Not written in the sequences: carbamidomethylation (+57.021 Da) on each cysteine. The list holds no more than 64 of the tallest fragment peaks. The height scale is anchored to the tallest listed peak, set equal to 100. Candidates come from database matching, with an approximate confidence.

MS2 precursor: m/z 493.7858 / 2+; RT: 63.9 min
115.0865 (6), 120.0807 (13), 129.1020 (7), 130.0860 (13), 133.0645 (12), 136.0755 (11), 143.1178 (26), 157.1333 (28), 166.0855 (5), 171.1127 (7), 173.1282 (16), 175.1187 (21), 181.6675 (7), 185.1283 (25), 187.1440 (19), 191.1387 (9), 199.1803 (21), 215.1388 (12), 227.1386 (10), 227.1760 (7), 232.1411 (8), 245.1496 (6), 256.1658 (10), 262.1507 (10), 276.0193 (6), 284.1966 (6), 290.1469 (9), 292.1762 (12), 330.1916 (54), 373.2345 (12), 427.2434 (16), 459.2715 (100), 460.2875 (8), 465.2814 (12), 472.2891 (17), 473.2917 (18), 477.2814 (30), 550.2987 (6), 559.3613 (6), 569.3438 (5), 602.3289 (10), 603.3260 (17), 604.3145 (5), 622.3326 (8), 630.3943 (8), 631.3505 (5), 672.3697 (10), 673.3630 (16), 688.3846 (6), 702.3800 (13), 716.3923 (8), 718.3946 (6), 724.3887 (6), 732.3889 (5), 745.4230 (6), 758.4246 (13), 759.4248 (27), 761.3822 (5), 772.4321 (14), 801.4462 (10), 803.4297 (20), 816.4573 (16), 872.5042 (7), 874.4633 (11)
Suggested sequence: GIADAVTIAR 0.90
Modified residues: none | Calculated monoisotopic mass: 985.5556 Da | Error: +1.4 ppm | Matched intensity: 11% | Species: Mycobacterium tuberculosis | Precursor neutral mass: 985.557 Da | Residues whose order the peaks leave open: G1-I2, T7-A9
Labelled peaks:
115.0865 6 unassigned
120.0807 13 unassigned
129.1020 7 unassigned
130.0860 13 unassigned
133.0645 12 unassigned
136.0755 11 unassigned
143.1178 26 a_2
157.1333 28 unassigned
166.0855 5 unassigned
171.1127 7 b_2
173.1282 16 unassigned
175.1187 21 y_1
181.6675 7 unassigned
185.1283 25 unassigned
187.1440 19 unassigned
191.1387 9 unassigned
199.1803 21 unassigned
215.1388 12 unassigned
227.1386 10 unassigned
227.1760 7 unassigned
232.1411 8 unassigned
245.1496 6 unassigned
256.1658 10 unassigned
262.1507 10 unassigned
276.0193 6 unassigned
284.1966 6 unassigned
290.1469 9 unassigned
292.1762 12 unassigned
330.1916 54 unassigned
373.2345 12 unassigned
427.2434 16 unassigned
459.2715 100 unassigned
460.2875 8 y_4
465.2814 12 unassigned
472.2891 17 unassigned
473.2917 18 unassigned
477.2814 30 unassigned
550.2987 6 unassigned
559.3613 6 y_5
569.3438 5 unassigned
602.3289 10 unassigned
603.3260 17 unassigned
604.3145 5 unassigned
622.3326 8 unassigned
630.3943 8 y_6
631.3505 5 unassigned
672.3697 10 unassigned
673.3630 16 unassigned
688.3846 6 unassigned
702.3800 13 unassigned
716.3923 8 unassigned
718.3946 6 unassigned
724.3887 6 unassigned
732.3889 5 unassigned
745.4230 6 y_7
758.4246 13 unassigned
759.4248 27 unassigned
761.3822 5 unassigned
772.4321 14 unassigned
801.4462 10 unassigned
803.4297 20 unassigned
816.4573 16 y_8
872.5042 7 unassigned
874.4633 11 unassigned
Probable co-eluting peptide: LAAELLDSR/2 at m/z 494.28, with b_2 185.1283, b_3 256.1658, y_2 262.1507, y_6 732.3889, y_7 803.4297, y_8 874.4633

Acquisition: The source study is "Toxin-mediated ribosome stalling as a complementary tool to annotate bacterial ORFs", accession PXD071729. The sample under study is from Mycobacterium tuberculosis H37Rv. Enzyme: trypsin. Which instrument? Orbitrap Eclipse.